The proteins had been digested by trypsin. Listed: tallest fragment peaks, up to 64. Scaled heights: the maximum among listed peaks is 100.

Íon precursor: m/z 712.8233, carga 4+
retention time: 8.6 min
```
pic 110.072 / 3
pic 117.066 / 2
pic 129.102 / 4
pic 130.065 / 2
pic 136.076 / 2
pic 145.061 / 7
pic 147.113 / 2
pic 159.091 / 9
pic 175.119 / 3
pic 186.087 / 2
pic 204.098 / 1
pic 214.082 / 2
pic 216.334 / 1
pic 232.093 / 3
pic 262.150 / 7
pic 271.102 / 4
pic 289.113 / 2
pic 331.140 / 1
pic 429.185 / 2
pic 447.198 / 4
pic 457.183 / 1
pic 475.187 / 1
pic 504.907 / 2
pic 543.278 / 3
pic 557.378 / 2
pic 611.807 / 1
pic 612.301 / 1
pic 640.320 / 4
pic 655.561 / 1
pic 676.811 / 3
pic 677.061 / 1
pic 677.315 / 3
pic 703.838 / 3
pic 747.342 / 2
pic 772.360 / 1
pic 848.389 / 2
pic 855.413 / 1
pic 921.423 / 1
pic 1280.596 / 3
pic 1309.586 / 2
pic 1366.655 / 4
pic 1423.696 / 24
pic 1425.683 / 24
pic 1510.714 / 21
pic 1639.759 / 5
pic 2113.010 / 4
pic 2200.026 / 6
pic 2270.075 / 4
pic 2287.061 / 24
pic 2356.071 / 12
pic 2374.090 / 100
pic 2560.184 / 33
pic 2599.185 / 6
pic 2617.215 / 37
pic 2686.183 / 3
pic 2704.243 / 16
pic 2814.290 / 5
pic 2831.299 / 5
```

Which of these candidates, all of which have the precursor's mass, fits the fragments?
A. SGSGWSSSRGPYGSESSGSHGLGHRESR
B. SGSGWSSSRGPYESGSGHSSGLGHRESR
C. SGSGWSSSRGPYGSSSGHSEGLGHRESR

B = SGSGWSSSRGPYESGSGHSSGLGHRESR. b and y ions matched in the spectrum: 17 for A, 21 for B and 15 for C.

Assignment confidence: very high
Fragment ions:
110.072 immonium H
117.066 a2
136.076 immonium Y
145.061 b2
159.091 immonium W
175.119 y1
204.098 a3
214.082 b3-H2O
232.093 b3
262.150 y2
271.102 b4-H2O
289.113 b4
331.140 internal-SGW
447.198 a5
457.183 b5-H2O
475.187 b5
543.278 y10 2+
611.807 y11 2+
640.320 y12 2+
676.811 y26 4+
677.061 y26 4+ iso1
677.315 y26 4+ iso2
703.838 y14-NH3 2+
747.342 y15-NH3 2+
1280.596 y24 2+
1366.655 y13
1423.696 y14
1510.714 y15
1639.759 y16
2113.010 y20
2200.026 y21
2287.061 y22
2356.071 y23-H2O
2374.090 y23
2560.184 y24
2599.185 y25-H2O
2617.215 y25
2686.183 y26-H2O
2704.243 y26